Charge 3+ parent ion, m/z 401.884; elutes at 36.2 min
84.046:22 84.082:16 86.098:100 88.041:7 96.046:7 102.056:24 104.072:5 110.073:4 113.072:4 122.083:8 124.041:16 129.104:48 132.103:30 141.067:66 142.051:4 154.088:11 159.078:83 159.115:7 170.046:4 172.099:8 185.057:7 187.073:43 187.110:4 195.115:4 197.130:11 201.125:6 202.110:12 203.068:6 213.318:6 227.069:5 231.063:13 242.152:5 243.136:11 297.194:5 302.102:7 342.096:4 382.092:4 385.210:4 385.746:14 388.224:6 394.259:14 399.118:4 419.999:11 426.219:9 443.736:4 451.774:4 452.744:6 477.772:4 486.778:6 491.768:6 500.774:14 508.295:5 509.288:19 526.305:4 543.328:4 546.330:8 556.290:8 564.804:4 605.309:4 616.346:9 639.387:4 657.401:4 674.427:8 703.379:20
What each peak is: imm. L/I at 86.098 | a2 at 159.078 | b2 at 187.073 | y1 at 132.103 | imm. E at 102.056 | imm. E-H2O at 84.046 | y9^2 at 509.288 | imm. K-NH3 at 84.082 | y7^2 at 394.259 | y7-NH3^2 at 385.746 | y9-NH3^2 at 500.774 | internal-DD at 231.063 | y2-NH3 at 243.136 | y5 at 546.330 | y6 at 674.427 | b3 at 302.102 | imm. D at 88.041 | internal-DD-CO at 203.068 | y2-H2O at 242.152 | y6-NH3 at 657.401 | y8^2 at 451.774 | y10-H2O^2 at 564.804 | b4-H2O at 399.118
Best match: GEDDLKKGTQL
Reliability: almost certain
Modifications: none; Monoisotopic mass: 1202.6143 Da; Explained intensity: 55%; Cleavages seen: 6 of 10; Protein match: COP9 signalosome complex subunit 2 (COPS2, P61201); Residues: 184-194; Organism: Homo sapiens; Neutral mass: 1202.630 Da

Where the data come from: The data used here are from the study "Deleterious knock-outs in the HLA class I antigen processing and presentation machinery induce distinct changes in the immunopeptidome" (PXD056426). Taxon: Homo sapiens. Sample conditions: strain: HAP1; material: cultured cells; extract: HLA class I immunopeptides (W6/32 immunoprecipitation). Enzyme field: none; sample not digested. For these measurements the instrument was Q Exactive HF and fragmentation was done by HCD.